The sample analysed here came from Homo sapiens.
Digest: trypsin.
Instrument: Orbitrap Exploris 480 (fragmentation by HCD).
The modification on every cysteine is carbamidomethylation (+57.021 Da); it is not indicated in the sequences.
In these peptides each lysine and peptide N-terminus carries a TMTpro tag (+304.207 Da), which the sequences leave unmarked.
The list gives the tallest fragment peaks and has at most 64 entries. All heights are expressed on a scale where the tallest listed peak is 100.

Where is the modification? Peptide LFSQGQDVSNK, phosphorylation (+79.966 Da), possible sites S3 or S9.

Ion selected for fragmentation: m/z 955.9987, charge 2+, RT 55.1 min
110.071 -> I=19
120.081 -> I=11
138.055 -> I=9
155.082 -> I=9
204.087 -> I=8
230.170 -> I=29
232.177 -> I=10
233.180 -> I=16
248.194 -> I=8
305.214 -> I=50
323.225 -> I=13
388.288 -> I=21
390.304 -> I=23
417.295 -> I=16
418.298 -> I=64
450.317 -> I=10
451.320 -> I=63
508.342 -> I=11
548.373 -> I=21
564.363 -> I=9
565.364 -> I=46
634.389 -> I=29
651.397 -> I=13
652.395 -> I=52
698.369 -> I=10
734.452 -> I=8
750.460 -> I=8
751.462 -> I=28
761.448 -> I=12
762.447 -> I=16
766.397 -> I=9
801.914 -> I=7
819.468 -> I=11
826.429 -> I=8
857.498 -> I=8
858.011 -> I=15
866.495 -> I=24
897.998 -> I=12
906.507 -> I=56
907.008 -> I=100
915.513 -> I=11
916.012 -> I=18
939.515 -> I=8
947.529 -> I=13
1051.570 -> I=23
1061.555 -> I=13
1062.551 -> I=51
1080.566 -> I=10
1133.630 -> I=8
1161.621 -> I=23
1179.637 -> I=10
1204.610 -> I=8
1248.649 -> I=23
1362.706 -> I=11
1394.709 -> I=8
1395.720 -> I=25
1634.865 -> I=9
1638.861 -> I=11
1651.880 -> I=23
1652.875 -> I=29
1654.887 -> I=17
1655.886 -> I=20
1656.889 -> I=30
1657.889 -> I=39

The modification sits at S3, so the peptide is LFS[+79.9663]QGQDVSNK. ion(s): y4 at 751.462, y5 at 866.495 and y7 at 1051.570 | fits: S3 | does not fit: S9.

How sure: confident
Fragment matches: 451.32 is y1, 652.40 is y3, 751.46 is y4, 866.50 is y5, 1051.57 is y7, 1179.64 is y8, 418.30 is b1, 565.36 is b2, 1395.72 is y10-H3PO4, 698.37 is y10-H3PO4 2+, 634.39 is b3-H3PO4, 762.45 is b4-H3PO4, 819.47 is b5-H3PO4, 947.53 is b6-H3PO4, 1062.55 is b7-H3PO4, 1161.62 is b8-H3PO4, 1248.65 is b9-H3PO4, 1362.71 is b10-H3PO4, 390.30 is a1, 907.01 is parent-H3PO4 2+, 120.08 is imm. F, 305.21 is intact tag